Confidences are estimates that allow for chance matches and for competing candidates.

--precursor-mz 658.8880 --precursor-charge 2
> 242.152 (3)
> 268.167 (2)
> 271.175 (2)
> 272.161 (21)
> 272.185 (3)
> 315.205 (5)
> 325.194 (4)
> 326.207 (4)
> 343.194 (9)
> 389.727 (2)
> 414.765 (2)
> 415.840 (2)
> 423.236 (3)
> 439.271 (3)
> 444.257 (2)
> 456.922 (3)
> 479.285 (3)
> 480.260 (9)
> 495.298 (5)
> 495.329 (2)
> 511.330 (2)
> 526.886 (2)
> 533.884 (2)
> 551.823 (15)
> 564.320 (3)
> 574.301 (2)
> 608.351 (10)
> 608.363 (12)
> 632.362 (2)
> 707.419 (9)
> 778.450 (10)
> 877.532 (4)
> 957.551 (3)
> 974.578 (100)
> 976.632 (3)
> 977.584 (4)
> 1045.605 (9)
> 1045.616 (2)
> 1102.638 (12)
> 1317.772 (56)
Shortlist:
  TLGAPVAVKGFTR (near certain, 99%)
Modifications: none | Formula: C60H101N17O16 | Calculated monoisotopic mass: 1315.7612 Da | Intensity explained: 68% | Bonds covered: 10 of 12 | Source protein: Elongation factor Ts (tsf, B8GWS2)
Ion assignments: internal LGA 242.152, internal APV 268.167, b3 272.161, a4 315.205, b4 343.194, y7 2+ 389.727, y3 423.236, y8 2+ 439.271, y9-NH3 2+ 479.285, y4 480.260, internal PVAVK 495.329, y11 2+ 551.823, y5 608.351, y12 2+ 608.363, y6 707.419, y7 778.450, y8 877.532, y9-NH3 957.551, y9 974.578, y10 1045.616, y11 1102.638

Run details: Source organism: Caulobacter vibrioides NA1000. Recorded for this sample: strain: NA1000; medium: PYE. Proteolysis: trypsin. Recorded on timsTOF Pro.